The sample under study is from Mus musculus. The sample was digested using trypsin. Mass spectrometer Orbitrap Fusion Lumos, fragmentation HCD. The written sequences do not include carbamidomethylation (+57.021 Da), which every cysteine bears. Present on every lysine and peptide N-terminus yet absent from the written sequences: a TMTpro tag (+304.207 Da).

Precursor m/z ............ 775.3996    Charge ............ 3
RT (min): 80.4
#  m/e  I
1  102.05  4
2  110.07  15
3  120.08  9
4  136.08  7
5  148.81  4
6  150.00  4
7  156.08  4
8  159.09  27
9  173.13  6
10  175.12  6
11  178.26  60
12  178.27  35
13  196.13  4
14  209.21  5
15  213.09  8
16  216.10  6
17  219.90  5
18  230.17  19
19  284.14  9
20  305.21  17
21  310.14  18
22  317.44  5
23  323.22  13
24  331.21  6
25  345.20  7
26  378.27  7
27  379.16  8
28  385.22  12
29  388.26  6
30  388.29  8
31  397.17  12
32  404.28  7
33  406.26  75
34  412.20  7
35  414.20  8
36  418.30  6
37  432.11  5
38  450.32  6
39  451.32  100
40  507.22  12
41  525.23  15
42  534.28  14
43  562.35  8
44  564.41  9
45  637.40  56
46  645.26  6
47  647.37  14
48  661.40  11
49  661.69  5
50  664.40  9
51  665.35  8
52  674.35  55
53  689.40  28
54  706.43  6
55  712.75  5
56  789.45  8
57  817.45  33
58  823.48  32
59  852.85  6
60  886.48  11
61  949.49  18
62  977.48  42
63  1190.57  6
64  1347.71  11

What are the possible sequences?
TPWQCPPDSQWWK (prob. 0.99)

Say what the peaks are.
[(451.32, "y1"), (406.26, "b1"), (637.40, "y2"), (674.35, "y8^2"), (977.48, "b5"), (817.45, "b4"), (823.48, "y3"), (689.40, "b3"), (159.09, "immonium W"), (949.49, "a5"), (310.14, "internal-PPD"), (305.21, "cleaved tag"), (525.23, "internal-PPDSQ"), (397.17, "internal-PPDS"), (661.40, "a3"), (1347.71, "y8"), (284.14, "internal-PW"), (665.35, "y8-H2O^2"), (789.45, "a4"), (213.09, "internal-PD"), (412.20, "internal-PWQ"), (378.27, "a1"), (216.10, "internal-SQ")]